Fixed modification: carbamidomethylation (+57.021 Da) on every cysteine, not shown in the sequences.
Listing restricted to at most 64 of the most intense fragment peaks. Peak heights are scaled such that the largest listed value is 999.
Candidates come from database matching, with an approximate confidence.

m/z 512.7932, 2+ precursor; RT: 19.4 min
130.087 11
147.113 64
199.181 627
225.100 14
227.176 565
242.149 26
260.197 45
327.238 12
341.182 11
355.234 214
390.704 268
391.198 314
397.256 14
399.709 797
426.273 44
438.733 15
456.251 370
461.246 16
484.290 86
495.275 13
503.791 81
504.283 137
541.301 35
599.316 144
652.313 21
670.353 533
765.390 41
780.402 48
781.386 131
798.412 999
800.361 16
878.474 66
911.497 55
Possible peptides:
- LLQADSHIK (confidence 0.99)
PTMs: none
Chemical formula: C45H77N13O14
Theoretical neutral mass: 1023.5713 Da
Error: +0.5 ppm
Bond coverage: 8 of 8
Order not fixed by the main ion series: none
Fragment annotation:
- y1-NH3, 130.09
- y1, 147.11
- a2, 199.18
- int(SH), 225.10
- b2, 227.18
- int(LQ), 242.15
- y2, 260.20
- a3, 327.24
- b3, 355.23
- y7-H2O^2, 390.70
- y7-NH3^2, 391.20
- y3, 397.26
- y7^2, 399.71
- b4, 426.27
- y8^2, 456.25
- y4, 484.29
- parent-H2O^2, 503.79
- parent-NH3^2, 504.28
- b5, 541.30
- y5, 599.32
- y6, 670.35
- b7, 765.39
- y7-H2O, 780.40
- y7-NH3, 781.39
- y7, 798.41
- b8, 878.47
- y8, 911.50

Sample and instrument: Sample conditions: run type: standard. Method used for fragmentation: HCD. Sample: chemically synthesised peptides.